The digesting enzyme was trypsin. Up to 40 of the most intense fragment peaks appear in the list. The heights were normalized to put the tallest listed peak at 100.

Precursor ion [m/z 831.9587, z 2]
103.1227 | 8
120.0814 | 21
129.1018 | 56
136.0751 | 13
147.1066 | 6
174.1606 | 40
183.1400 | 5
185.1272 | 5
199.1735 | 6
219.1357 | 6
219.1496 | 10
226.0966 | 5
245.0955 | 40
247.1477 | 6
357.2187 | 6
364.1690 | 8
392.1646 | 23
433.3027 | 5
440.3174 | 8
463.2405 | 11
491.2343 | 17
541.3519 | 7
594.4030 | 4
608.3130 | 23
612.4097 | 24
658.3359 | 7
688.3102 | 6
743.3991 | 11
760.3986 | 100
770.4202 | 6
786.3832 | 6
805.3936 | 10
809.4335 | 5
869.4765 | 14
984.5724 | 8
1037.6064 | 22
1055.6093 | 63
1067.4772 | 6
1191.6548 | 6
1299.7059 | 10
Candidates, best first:
- KVVITAPSSTAPM[Oxidation]FVV (75%)
- KVVITAPSSTAP[Oxidation]MFVV (15%)
Precursor neutral mass: 1661.903 Da
Assignments (top candidate):
120.0814 immonium F
392.1646 internal-PM[Oxidation]F
491.2343 internal-PM[Oxidation]FV
594.4030 b6-H2O
608.3130 y5
612.4097 b6
984.5724 b10
1037.6064 b11-H2O
1055.6093 b11
1299.7059 b13